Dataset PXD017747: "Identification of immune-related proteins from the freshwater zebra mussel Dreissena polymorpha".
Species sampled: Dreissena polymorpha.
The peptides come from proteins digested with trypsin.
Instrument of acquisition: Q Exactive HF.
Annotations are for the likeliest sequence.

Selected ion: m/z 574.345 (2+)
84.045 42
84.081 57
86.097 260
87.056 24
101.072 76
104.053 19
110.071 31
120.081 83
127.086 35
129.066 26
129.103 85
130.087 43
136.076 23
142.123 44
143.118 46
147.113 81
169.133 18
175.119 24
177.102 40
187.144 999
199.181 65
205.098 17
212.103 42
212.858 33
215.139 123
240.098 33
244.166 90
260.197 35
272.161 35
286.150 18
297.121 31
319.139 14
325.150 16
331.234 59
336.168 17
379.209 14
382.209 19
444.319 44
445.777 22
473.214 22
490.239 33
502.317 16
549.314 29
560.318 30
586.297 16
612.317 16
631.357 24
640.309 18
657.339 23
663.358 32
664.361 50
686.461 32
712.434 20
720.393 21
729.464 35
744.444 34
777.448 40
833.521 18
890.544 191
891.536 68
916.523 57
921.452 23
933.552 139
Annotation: y1 +K (147.113) | y2 +L (260.197) | y3 +A (331.234) | y4 +I (444.319) | y6 +NK(+43.01) (729.464) | y8 +GF (933.552) | b2 +TI (215.139) | b3 +G (272.161) | y1-H2O (129.103) | y1-NH3 (130.087) | y6-NH3 (712.434) | y8-NH3 (916.523) | a2 (187.144) | a3 (244.166) | internal GF-CO (177.102) | internal GF (205.098) | internal NK(+43.01) (286.150) | internal GFN (319.139) | internal GFNK(+43.01) (490.239) | Imm-K-NH3 (84.081) | Imm-L/I (86.097) | Imm-N (87.056) | Imm-F (120.081)
Top hit: TIGFNK(+43.01)IALK - high, 90%
Mods: carbamylation on K6; Monoisotopic mass: 1146.6761 Da; Intensity explained: 63%; Cleavages seen: 7 of 9; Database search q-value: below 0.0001; Source protein: galactosylceramidase (DPMN_165280, A0A9D4IUG5); Organism: Dreissena polymorpha; Precursor neutral mass: 1146.675 Da; Order taken from the database: T1-I2, N5-K6